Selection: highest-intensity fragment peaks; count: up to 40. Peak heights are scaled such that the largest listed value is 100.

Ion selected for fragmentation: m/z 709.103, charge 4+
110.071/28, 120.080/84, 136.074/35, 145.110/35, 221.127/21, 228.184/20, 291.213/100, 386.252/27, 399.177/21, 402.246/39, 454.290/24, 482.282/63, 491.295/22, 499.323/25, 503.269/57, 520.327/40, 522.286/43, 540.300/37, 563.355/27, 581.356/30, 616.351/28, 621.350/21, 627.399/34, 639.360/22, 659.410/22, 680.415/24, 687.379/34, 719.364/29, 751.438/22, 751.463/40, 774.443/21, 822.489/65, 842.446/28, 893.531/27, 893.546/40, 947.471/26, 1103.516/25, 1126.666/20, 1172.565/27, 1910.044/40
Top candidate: [iTRAQ4plex]-FFTVYGPWGRPDMAYFSFTQK[iTRAQ4plex], toss-up, 60%
Marked peaks: 291.213: y1, 120.080: immonium F, 522.286: b3-H2O, 520.327: y3, 402.246: y2-NH3, 540.300: b3, 136.074: immonium Y, 145.110: tag ion, 639.360: b4, 621.350: b4-H2O

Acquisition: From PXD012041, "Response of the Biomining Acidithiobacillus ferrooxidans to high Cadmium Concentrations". Source species: Acidithiobacillus ferrooxidans ATCC 53993. Sample conditions: strain: ATCC 53993; material: cells; itraq mix: control (114), adapted to 100 mM CdSO4 (115), 60 min shock in 75 mM CdSO4 (116). Protein digestion was performed with trypsin. MS/MS acquired on TripleTOF 5600.